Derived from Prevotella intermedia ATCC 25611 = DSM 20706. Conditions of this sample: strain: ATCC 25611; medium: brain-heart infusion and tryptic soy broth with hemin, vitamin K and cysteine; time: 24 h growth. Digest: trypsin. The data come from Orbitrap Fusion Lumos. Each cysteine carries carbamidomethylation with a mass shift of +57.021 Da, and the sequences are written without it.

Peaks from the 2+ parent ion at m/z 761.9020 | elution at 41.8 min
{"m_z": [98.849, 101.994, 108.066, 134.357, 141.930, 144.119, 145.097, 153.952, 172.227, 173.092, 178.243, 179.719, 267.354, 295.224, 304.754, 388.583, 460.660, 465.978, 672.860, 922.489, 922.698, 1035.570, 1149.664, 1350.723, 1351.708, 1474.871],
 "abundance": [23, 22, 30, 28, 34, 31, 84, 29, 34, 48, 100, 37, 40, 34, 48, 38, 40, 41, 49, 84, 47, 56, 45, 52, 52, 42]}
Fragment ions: 922.489 (y7) | 1035.570 (y8 +L) | 1350.723 (y11 +SDL) | 173.092 (b2 +TA) | 145.097 (a2)
Top candidate: TASDLLELEEFKK, fairly high, 90%
Share of listed intensity explained: 28%
Cleavages seen: 3 of 12
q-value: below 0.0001
From protein: Dihydroorotate dehydrogenase electron transfer subunit (CTI16_06340, A0AAJ3RK36)
Protein positions: 146-158
Taxon: Prevotella intermedia
Residues whose order the peaks leave open: T1-A2, S3-L5, E7-K13